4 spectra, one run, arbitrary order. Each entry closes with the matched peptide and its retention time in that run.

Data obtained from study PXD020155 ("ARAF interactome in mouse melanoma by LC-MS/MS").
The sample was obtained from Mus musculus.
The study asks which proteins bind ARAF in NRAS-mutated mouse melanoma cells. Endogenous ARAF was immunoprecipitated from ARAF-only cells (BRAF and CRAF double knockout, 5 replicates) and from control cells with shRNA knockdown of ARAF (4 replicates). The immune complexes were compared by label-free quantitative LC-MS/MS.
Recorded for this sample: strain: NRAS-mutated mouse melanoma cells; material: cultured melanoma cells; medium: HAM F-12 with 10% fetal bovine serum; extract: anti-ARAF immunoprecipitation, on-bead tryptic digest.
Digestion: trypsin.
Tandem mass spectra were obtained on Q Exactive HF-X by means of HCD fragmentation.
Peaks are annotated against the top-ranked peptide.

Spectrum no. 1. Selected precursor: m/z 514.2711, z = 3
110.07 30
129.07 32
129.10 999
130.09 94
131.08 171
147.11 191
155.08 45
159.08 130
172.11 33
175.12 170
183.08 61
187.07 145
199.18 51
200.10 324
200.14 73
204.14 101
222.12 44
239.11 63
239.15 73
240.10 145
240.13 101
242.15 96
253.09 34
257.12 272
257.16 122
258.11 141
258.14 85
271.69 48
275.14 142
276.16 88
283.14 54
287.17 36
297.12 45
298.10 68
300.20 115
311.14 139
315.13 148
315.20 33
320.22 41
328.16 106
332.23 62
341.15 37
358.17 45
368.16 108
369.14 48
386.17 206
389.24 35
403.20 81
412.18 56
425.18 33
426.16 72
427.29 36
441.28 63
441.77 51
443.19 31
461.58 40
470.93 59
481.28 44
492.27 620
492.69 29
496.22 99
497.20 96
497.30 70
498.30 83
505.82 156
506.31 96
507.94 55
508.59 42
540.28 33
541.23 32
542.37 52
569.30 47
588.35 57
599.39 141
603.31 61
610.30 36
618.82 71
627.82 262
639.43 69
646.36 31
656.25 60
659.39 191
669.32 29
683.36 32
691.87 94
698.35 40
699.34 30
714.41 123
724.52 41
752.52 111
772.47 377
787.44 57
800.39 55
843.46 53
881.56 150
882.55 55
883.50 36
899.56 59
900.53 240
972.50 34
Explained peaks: y1 147.11 | y2 204.14 | y3 332.23 | y5 542.37 | y5^2 271.69 | y6 599.39 | y6^2 300.20 | y7 714.41 | y8 843.46 | y9 972.50 | y12^2 627.82 | y13^2 691.87 | y13^3 461.58 | b2 159.08 | b3 287.17 | b6 569.30 | b7 698.35 | y1-H2O 129.10 | y1-NH3 130.09 | y3-NH3 315.20 | y12-H2O^2 618.82 | y13-NH3^2 683.36 | a2 131.08 | precursor-NH3^3 508.59 | internal PGQ 283.14 | internal GQE-H2O 297.12 | internal GQE 315.13 | internal PGQE 412.18 | internal PGQEE 541.23 | internal PGQEED 656.25
Ranking:
  SAKPGQEEDGPLKGK: 99%
Elution time: 19.2 minutes

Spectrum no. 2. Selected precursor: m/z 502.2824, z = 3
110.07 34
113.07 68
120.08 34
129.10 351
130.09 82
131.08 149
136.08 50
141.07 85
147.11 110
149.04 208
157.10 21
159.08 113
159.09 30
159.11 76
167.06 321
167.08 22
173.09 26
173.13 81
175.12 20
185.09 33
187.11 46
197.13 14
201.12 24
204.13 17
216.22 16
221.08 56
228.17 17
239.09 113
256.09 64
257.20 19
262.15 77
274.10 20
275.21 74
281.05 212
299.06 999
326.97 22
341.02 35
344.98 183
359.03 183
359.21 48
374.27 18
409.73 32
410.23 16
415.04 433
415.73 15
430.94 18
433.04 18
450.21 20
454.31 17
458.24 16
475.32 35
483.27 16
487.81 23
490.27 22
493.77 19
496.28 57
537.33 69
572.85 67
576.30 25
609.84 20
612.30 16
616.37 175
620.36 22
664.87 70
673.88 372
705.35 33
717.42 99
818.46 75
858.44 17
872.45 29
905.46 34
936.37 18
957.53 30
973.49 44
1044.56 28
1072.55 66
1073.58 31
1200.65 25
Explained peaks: y1 147.11 | y2 275.21 | y3 374.27 | y4 475.32 | y8^2 487.81 | y9^2 537.33 | y10^2 572.85 | y11^2 616.37 | y12^2 673.88 | b2 159.08 | b3 274.10 | y1-H2O 129.10 | y1-NH3 130.09 | y2-H2O 257.20 | y12-H2O^2 664.87 | b2-H2O 141.07 | b3-H2O 256.09 | a2 131.08 | precursor-H2O^3 496.28
Ranking:
  GTDSAVRTLETVKK: 99%
Elution time: 30.8 minutes

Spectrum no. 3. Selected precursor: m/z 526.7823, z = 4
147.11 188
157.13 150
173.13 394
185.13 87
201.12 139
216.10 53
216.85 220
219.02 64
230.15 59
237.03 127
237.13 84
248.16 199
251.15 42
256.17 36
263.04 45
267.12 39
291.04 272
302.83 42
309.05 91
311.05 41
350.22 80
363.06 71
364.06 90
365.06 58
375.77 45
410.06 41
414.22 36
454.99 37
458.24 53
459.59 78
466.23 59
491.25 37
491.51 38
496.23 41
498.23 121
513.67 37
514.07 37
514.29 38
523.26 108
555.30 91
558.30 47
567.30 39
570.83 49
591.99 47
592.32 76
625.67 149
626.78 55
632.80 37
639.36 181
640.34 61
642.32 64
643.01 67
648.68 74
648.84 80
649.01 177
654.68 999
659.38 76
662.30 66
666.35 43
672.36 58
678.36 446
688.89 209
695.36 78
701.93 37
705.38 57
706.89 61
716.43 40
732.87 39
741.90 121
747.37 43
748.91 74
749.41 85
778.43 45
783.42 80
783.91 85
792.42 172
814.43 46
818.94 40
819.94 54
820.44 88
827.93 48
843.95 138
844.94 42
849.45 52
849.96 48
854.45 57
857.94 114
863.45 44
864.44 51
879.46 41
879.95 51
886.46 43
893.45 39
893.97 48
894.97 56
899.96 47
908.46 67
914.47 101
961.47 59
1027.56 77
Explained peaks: y1 147.11 | y2 248.16 | y4 466.23 | y5 523.26 | y12^2 567.30 | y13^2 648.84 | y14^2 705.38 | y17^3 591.99 | y18^3 625.67 | y19^3 654.68 | y20^3 678.36 | b6 558.30 | b7 695.36 | b15^2 741.90 | b17^2 819.94 | b18^2 863.45 | y2-H2O 230.15 | b18-H2O^2 854.45 | y17^3 13C 592.32 | b17^2 13C 820.44
Ranking:
  AASTARHLYLRGGAGVGSMTK: 99%
Elution time: 29.4 minutes

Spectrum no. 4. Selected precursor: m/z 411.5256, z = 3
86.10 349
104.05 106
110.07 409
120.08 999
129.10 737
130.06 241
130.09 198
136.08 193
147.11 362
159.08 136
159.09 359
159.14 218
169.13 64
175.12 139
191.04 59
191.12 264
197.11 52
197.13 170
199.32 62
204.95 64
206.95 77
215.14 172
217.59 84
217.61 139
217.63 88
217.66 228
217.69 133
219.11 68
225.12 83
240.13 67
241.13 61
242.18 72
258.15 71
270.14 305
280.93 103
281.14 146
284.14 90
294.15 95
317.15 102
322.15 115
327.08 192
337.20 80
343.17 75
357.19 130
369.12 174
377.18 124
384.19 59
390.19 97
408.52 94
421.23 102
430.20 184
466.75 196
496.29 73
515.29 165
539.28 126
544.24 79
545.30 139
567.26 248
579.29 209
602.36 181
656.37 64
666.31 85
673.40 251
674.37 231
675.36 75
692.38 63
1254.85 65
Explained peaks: y1 147.11 | y2 294.15 | y4 666.31 | b3 343.17 | b4 430.20 | b5 567.26 | b5^2 284.14 | b6^2 377.18 | y1-H2O 129.10 | y1-NH3 130.09 | b2-NH3 197.11 | precursor-CH4SO^3 390.19 | imm(M) 104.05 | imm(H) 110.07 | imm(W) 159.09
Ranking:
  RGESHWWM(ox)K: 99%
Elution time: 24.5 minutes